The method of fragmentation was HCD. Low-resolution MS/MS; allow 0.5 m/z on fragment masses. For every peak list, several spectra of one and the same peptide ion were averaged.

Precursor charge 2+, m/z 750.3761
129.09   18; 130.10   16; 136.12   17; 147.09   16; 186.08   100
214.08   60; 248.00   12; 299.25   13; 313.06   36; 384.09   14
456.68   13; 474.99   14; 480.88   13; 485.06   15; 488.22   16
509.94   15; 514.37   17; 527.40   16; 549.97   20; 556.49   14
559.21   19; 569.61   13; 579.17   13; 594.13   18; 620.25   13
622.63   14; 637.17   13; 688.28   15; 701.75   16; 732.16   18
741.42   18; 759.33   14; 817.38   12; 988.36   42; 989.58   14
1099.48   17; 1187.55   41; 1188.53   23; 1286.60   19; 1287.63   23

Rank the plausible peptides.
* NVVAQGDGAEGNQLK | confident, 99%

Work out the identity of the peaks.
{"y1-18": 129.09, "y1": 147.09, "a2": 186.08, "b2": 214.08, "b3": 313.06, "b4": 384.09, "y5": 559.21, "y6": 688.28, "y7": 759.33, "y10": 988.36, "y11-17": 1099.48, "y12": 1187.55, "y12 isotope": 1188.53, "y13": 1286.60}

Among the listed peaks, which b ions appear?
b2, b3 and b4.

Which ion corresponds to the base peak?
m/z 186.08 is due to a2, that is, the first 2 residues (NV), charge 1+, minus CO.

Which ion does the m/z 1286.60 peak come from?
The m/z 1286.60 peak is y13, meaning the last 13 residues (VAQGDGAEGNQLK), charge 1+.

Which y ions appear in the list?
y1, y5, y6, y7, y10, y12 and y13.